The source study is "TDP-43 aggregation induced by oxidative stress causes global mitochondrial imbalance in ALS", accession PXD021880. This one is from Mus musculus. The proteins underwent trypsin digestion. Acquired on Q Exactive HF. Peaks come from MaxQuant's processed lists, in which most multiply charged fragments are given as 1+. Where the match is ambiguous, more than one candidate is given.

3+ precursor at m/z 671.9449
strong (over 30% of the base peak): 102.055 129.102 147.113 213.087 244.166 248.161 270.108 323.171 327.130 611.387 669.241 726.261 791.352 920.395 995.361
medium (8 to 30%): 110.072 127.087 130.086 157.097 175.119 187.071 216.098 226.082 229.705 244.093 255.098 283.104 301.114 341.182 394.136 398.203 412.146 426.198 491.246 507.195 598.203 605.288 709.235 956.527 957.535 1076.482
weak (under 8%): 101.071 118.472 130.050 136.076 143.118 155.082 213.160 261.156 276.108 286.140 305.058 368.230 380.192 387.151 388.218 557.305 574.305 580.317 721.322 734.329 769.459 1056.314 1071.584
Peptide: HADNC(cam)AGPDGVEGENGGETK [99%]
PTMs: carbamidomethylation on C5
Formula: C78H120N26O35S
Monoisotopic mass: 2012.8130 Da
Mass error: -0.1 ppm
Share of listed intensity explained: 69%
Bonds covered: 12 of 19
Protein: Transcriptional repressor CTCF (Ctcf, Q61164)
Taxon: Mus musculus
Ions assigned:
  102.055 imm E
  110.072 imm H
  127.087 GP-CO internal
  129.102 y1-H2O
  130.086 y1-NH3
  147.113 y1
  155.082 GP internal
  157.097 GV internal
  187.071 AD internal
  213.087 PD internal
  216.098 EN-CO internal
  226.082 EN-H2O internal
  244.093 EN internal
  248.161 y2
  270.108 GPD internal
  286.140 GVE internal
  301.114 ADN internal
  327.130 GPDG internal
  491.246 y5
  598.203 b5
  605.288 y6
  669.241 b6
  709.235 b7-NH3
  726.261 b7
  734.329 y7
  791.352 y8
  920.395 y9
  995.361 b10
  1076.482 y11